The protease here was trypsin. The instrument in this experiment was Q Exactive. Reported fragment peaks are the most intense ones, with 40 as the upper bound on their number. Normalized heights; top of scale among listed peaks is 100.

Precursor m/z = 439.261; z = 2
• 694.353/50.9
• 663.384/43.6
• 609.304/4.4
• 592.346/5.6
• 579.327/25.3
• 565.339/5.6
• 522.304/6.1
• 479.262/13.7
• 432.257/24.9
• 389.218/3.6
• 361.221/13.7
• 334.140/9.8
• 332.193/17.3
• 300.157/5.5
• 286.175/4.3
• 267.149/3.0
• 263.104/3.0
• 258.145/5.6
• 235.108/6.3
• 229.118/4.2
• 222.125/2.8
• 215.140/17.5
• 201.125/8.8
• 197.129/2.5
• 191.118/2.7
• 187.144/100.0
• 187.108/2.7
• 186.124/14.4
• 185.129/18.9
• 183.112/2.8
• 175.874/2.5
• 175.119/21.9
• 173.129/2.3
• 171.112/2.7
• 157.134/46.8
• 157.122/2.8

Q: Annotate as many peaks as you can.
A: 332.193 [y3]; 479.262 [y4]; 592.346 [y5]; 663.384 [y6]; 215.140 [b2]; 286.175 [b3]; 258.145 [y2-NH3]; 197.129 [b2-H2O]; 187.144 [a2]; 157.134 [IA-CO internal]; 185.129 [IA internal]; 389.218 [ALFG internal]

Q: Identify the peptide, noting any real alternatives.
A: {"TIALFGQK": 0.95}

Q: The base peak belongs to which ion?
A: m/z 187.144: a2, the first 2 residues (TI), charge 1+, minus CO.

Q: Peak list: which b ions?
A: b2 and b3.